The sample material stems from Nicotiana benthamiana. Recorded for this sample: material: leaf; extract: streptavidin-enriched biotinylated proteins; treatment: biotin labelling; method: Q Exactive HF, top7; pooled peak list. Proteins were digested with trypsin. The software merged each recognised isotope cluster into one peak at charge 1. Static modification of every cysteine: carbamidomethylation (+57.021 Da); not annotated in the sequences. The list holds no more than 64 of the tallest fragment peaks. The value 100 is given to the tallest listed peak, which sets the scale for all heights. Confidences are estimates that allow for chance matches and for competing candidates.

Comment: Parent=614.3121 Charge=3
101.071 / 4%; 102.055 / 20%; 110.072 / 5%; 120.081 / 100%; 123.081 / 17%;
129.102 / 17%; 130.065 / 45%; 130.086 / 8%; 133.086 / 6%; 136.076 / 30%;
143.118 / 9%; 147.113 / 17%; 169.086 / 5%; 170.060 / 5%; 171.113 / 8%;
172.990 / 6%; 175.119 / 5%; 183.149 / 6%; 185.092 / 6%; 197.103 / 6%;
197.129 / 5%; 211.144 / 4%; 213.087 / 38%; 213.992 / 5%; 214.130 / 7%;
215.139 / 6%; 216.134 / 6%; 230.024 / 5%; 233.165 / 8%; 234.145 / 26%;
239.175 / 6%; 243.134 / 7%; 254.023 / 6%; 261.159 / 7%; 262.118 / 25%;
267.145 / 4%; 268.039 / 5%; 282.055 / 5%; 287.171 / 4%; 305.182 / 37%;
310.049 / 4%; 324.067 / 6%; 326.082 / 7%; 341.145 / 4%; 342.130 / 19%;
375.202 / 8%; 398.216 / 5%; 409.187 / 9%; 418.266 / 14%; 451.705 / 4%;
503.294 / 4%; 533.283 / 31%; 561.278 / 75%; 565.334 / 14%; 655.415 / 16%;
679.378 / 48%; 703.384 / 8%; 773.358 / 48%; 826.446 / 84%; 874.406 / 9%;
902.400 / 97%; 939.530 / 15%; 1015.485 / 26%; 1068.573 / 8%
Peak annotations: y1 +K at 147.113, y2 +S at 234.145, y3 +A at 305.182, y4 +I at 418.266, y5 +F at 565.334, y6 +N at 679.378, y7 +F at 826.446, y8 +L at 939.530, y9 +E at 1068.573, b2 +GR at 214.130, b4 +PS at 398.216, b5 +Y at 561.278, b7 +PD at 773.358, b8 +E at 902.400, b8(2+) at 451.705, b9 +L at 1015.485, y1-H2O at 129.102, y1-NH3 at 130.086, y2-H2O at 216.134, y3-H2O at 287.171, b2-NH3 at 197.103, a5 at 533.283, a8 at 874.406, int(PS) at 185.092, int(PD) at 213.087, int(EL-CO) at 215.139, int(LF-CO) at 233.165, int(EL) at 243.134, int(LF) at 261.159, int(FN) at 262.118, int(PDE) at 342.130, int(LFN) at 375.202, int(FNF) at 409.187, immonium E at 102.055, immonium F at 120.081, immonium Y at 136.076
What it could be: {"GRPSYPDELFNFIASK": "99%"}
Modifications: none; Calculated monoisotopic mass: 1839.9155 Da; Precursor mass error: -0.6 ppm; Explained intensity: 80%; Cleavages seen: 12 of 15; Precursor neutral mass: 1839.914 Da